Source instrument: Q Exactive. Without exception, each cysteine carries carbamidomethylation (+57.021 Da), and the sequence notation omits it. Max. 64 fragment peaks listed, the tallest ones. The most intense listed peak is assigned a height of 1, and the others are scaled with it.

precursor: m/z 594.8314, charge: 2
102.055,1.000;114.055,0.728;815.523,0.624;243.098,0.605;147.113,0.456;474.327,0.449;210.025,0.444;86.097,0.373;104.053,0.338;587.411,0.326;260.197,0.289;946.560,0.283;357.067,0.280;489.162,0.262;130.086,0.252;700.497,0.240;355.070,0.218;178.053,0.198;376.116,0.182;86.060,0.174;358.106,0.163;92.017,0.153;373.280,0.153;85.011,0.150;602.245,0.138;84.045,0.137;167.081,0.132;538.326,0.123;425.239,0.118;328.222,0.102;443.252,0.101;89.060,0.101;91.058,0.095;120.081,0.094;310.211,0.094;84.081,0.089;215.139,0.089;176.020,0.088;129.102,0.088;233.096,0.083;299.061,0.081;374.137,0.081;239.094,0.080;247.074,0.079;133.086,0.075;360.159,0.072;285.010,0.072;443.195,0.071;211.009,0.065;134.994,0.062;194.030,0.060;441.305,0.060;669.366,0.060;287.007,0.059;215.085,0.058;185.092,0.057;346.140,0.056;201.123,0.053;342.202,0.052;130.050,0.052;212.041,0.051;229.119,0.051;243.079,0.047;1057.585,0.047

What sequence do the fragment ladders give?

Charge 2+ and m/z 594.8314 put the neutral mass of the precursor at 1187.648 Da.

y series, C-terminal residue first, counted from water plus a proton (19.018):
y1 147.113: +128.095 = K
y2 260.197: +113.084 = L/I
y3 373.280: +113.083 = L/I
y4 474.327: +101.047 = T
y5 587.411: +113.084 = L/I
y6 700.497: +113.086 = L/I
y7 815.523: +115.026 = D
y8 946.560: +131.037 = M
Step from the final y ion to the whole peptide (MH+): 242.10 = possibly N + Q (order not shown)

b series read N-terminus first; origin at a proton (1.007):
b1 114.055: +113.048 = A with the terminal +42.01
b2 243.098: +129.043 = E
b3 374.137: +131.039 = M
b4 489.162: +115.025 = D
b5 602.245: +113.083 = L/I

Calculated mass 1187.647 Da; matched peptide [+42.0106]-AEMDLLTLIK. The masses do not tell L from I, so that choice is not read from the ladders.

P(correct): 0.99
Fragment annotation: 84.05 -> imm. E-H2O, 84.08 -> imm. K-NH3, 86.06 -> a(1)+, 86.10 -> imm. L/I, 102.06 -> imm. E, 104.05 -> imm. M, 114.06 -> b(1)+, 129.10 -> y(1)-H2O+, 130.09 -> y(1)-NH3+, 147.11 -> y(1)+, 201.12 -> internal-DL-CO, 215.14 -> internal-LT, 229.12 -> internal-DL, 243.10 -> b(2)+, 247.07 -> internal-MD, 260.20 -> y(2)+, 310.21 -> internal-LLT-H2O, 328.22 -> internal-LLT, 342.20 -> internal-DLL, 346.14 -> a(3)+, 358.11 -> internal-EMD-H2O, 360.16 -> internal-MDL, 373.28 -> y(3)+, 374.14 -> b(3)+, 376.12 -> internal-EMD, 441.31 -> internal-LLTL, 443.25 -> internal-DLLT, 474.33 -> y(4)+, 489.16 -> b(4)+, 587.41 -> y(5)+, 602.25 -> b(5)+, 700.50 -> y(6)+, 815.52 -> y(7)+, 946.56 -> y(8)+, 1057.59 -> y(9)-H2O+